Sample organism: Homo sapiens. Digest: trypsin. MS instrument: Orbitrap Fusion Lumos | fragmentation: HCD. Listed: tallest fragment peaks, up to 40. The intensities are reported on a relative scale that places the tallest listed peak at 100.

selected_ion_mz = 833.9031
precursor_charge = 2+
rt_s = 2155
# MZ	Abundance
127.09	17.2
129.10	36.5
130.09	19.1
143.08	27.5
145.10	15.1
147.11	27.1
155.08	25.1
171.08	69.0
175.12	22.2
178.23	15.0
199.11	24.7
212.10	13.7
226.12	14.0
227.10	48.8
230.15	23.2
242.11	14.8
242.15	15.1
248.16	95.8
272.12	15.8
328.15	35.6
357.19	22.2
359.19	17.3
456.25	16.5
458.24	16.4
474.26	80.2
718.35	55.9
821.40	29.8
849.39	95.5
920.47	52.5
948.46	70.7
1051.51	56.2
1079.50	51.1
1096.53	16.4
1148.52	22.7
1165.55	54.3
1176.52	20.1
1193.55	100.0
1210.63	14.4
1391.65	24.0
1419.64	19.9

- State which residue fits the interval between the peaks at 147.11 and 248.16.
  The separation is 101.05, consistent with threonine (T) at residue mass 101.05.

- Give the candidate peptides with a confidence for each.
  RAETPYMVMNPETK
How sure: secure, 99%
Alternative assignments: none in contention

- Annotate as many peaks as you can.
  y1-H2O+ = 129.10, y1-NH3+ = 130.09, y1+ = 147.11, internal TP = 199.11, internal NP = 212.10, internal PE = 227.10, y2-H2O+ = 230.15, y2+ = 248.16, internal ETP = 328.15, b3+ = 357.19, y3-H2O+ = 359.19, y4-H2O+ = 456.25, b4+ = 458.24, y4+ = 474.26, b6+ = 718.35, a7+ = 821.40, b7+ = 849.39, a8+ = 920.47, b8+ = 948.46, a9+ = 1051.51, b9+ = 1079.50, a10+ = 1165.55, b10-NH3+ = 1176.52, b10+ = 1193.55, a12+ = 1391.65, b12+ = 1419.64